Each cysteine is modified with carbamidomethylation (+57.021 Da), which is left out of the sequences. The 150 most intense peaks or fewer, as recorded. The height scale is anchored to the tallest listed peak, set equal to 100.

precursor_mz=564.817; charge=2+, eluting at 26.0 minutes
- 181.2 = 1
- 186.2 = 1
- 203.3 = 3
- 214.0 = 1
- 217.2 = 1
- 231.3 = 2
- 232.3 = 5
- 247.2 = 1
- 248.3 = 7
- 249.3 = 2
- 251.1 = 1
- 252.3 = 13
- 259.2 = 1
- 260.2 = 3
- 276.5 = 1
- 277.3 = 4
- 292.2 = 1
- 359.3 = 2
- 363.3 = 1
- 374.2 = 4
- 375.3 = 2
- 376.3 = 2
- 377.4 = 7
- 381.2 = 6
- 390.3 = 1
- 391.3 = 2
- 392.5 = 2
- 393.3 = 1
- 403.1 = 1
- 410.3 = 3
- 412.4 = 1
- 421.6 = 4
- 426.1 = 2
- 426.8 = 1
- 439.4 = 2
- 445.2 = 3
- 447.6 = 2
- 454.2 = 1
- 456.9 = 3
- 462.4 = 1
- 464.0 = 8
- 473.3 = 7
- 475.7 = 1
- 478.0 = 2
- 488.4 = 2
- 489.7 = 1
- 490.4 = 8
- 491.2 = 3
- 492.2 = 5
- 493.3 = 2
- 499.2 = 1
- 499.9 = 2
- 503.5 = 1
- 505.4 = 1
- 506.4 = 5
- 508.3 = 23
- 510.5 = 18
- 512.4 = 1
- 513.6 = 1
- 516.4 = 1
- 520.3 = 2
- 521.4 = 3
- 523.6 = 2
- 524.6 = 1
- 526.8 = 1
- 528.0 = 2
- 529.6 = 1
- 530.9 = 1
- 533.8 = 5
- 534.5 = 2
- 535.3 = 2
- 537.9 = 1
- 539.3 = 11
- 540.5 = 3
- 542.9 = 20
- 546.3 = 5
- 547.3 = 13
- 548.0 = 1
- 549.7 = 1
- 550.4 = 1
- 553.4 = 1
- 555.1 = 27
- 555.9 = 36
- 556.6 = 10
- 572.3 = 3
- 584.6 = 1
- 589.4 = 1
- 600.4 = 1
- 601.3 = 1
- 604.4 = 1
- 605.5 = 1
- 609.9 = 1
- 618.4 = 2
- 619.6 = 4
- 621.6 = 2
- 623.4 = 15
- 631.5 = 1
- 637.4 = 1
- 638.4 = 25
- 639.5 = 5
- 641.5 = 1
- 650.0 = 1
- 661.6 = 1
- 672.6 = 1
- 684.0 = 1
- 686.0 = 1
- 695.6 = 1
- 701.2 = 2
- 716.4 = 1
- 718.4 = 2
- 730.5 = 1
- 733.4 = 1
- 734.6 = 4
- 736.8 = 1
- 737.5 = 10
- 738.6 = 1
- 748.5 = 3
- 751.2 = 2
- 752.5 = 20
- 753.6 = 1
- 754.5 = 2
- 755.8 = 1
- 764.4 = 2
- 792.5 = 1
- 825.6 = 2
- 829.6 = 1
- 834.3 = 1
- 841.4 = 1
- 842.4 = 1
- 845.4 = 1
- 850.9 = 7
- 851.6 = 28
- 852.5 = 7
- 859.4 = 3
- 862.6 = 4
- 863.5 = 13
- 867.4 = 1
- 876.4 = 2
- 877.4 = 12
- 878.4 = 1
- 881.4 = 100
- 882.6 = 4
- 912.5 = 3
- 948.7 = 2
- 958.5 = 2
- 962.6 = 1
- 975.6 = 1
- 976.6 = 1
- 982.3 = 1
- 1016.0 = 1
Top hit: LK(+6.02)EELEEAR(+6.02)
Confidence: 99%
Mods: a heavy SILAC label on K2 and a heavy SILAC label on R9
Theoretical neutral mass: 1127.6225 Da
Matched intensity: 45%
Organism: Mus musculus
Measured neutral mass: 1127.619 Da
Explained peaks:
y2+	252.3
y3+	381.2
y4+	510.5
y5+	623.4
y6+	752.5
y7+	881.4
y8++	508.3
b2+	248.3
b3+	377.4
b4+	506.4
b5+	619.6
b6+	748.5
b7+	877.4
y4-H2O+	492.2
y6-H2O+	734.6
y7-H2O+	863.5
b3-H2O+	359.3
b4-H2O+	488.4
b7-H2O+	859.4
prec-H2O++	555.9
y4-H2O+ M+1	493.3
y6+ M+1	753.6
b7+ M+1	878.4
y7+ M+1	882.6

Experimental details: The sample derives from Mus musculus. Sample conditions: strain: TtT/GF; material: cultured cells; silac mix: vehicle (light) and TGFβ (heavy); fraction: fraction 4. Protein digestion was performed with trypsin. Source instrument: LTQ Orbitrap. Expect fragment mass errors of up to 0.5 m/z.